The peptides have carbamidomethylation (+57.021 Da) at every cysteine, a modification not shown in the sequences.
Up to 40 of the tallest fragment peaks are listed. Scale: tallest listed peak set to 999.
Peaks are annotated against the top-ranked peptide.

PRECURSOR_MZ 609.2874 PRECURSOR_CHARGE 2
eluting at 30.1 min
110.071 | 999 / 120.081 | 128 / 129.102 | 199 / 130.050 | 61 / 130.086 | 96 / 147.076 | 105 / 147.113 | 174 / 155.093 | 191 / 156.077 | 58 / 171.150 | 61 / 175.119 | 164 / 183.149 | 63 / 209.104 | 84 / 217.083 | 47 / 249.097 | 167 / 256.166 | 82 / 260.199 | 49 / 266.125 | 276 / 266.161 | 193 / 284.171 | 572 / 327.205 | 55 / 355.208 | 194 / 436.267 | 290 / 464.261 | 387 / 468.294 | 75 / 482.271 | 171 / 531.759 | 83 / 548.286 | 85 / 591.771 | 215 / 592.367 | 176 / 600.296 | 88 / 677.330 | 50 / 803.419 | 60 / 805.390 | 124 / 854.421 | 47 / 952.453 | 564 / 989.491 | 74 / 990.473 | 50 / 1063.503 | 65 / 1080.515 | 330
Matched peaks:
immonium H: 110.071
immonium F: 120.081
y1: 175.119
b2-NH3: 249.097
b2: 266.125
y8-H2O++: 531.759
y4: 548.286
y5: 677.330
y6: 805.390
y7: 952.453
y8: 1080.515
Best candidate: HQFQELMER, probability 0.99
Mods: none
Elemental formula: C52H80N16O16S
Calculated monoisotopic mass: 1216.5659 Da
Precursor error: -4.6 ppm
Matched intensity: 43%
Bond coverage: 6 of 8
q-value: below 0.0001
Measured neutral mass: 1216.560 Da

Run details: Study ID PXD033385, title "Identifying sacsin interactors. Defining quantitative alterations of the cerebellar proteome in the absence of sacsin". The study covers Homo sapiens and Mus musculus. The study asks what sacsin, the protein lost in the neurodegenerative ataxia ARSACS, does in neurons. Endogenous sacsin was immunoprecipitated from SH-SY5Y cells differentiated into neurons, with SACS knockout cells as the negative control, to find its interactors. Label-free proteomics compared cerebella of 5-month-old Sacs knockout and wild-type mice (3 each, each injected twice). Peptides were generated by digestion with trypsin. Acquired with HCD fragmentation.